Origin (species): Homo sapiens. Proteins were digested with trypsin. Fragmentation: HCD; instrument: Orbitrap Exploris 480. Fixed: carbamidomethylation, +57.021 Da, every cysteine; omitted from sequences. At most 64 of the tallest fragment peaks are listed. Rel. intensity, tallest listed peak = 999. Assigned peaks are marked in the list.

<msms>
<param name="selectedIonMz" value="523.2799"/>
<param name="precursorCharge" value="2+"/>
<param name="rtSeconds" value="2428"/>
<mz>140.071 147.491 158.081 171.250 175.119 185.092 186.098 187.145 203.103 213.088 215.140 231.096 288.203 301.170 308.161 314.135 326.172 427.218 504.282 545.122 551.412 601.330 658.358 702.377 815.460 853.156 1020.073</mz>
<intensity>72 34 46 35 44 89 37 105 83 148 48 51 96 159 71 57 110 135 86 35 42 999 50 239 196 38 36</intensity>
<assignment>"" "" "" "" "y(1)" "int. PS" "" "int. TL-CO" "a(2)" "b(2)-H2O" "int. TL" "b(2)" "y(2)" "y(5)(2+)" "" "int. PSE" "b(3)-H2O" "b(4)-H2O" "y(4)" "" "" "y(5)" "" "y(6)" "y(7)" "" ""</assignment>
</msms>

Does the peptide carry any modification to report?
None to report.

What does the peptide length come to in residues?
It has 9 residues.

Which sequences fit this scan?
ETLTPSELR 0.99

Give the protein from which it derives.
Protein S100-A14 (S100A14, Q9HCY8), residues 39 to 47.

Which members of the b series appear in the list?
b2.

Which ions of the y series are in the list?
y1, y2, y4, y5, y6 and y7.

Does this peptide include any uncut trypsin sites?
No missed cleavages.